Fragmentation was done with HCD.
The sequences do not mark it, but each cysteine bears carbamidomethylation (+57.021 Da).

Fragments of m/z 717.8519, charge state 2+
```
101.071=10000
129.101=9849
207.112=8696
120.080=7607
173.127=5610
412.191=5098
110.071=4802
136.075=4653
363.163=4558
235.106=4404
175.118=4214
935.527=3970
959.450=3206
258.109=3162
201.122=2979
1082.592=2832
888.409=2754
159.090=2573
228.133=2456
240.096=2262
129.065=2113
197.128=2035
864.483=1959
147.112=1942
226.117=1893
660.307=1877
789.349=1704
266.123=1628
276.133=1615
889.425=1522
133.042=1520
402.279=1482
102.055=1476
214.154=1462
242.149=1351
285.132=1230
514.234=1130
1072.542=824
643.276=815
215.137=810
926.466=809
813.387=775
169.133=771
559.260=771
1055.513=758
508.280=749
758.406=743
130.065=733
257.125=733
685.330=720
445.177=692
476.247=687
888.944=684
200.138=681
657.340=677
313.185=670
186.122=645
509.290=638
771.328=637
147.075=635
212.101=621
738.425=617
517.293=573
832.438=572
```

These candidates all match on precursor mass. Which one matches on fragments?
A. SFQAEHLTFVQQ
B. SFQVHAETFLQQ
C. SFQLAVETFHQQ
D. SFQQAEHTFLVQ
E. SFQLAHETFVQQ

Answer: C
Ion matches (b and y): 5 for A, 4 for B, 11 for C, 4 for D and 8 for E.

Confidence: 0.99
Labelled peaks:
  101.071 Imm-Q
  102.055 Imm-E
  110.071 Imm-H
  120.080 Imm-F
  129.065 y1-18
  147.075 y1
  207.112 a2
  235.106 b2
  257.125 y2-18
  258.109 y2-17
  313.185 int. QLA
  363.163 b3
  412.191 y3
  476.247 b4
  514.234 int. TFHQ
  559.260 y4
  643.276 y5-17
  660.307 y5
  771.328 y6-18
  789.349 y6
  888.409 y7
  959.450 y8
  1055.513 y9-17
  1072.542 y9